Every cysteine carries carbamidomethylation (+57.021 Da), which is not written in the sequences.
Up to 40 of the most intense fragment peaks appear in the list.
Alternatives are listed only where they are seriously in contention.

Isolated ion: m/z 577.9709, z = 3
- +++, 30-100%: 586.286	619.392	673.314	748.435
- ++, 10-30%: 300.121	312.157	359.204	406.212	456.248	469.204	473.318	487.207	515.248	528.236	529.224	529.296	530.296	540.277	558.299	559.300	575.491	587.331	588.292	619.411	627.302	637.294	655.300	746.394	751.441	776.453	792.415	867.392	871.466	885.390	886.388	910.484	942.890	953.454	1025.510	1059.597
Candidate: DGKADVSPDVEFLLAR
Confidence: highly likely, 90%
Modifications: none
Intensity explained: 51%
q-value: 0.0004
Protein match: Uncharacterized protein (CHLRE_12g533351v5, A0A2K3D4Y8)
Position in protein: 31-46
Protein's organism: Chlamydomonas reinhardtii
Residues whose order the peaks leave open: D1-D5, P8-D9, F12-R16
Interpreted peaks:
int(SPD): 300.12
int(PDV): 312.16
b5-H2O+: 469.20
b5+: 487.21
y9++: 530.30
b6+: 586.29
y5+: 619.39
b7-H2O+: 655.30
b7+: 673.31
y6+: 748.44
b9-H2O+: 867.39
b9+: 885.39
y9+: 1059.60

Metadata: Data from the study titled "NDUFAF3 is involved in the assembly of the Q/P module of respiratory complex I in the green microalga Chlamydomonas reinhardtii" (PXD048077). This one is from Chlamydomonas reinhardtii. Sample details: material: purified mitochondria; extract: immunoprecipitation eluate. Digestion protease: trypsin. Instrument = Q Exactive.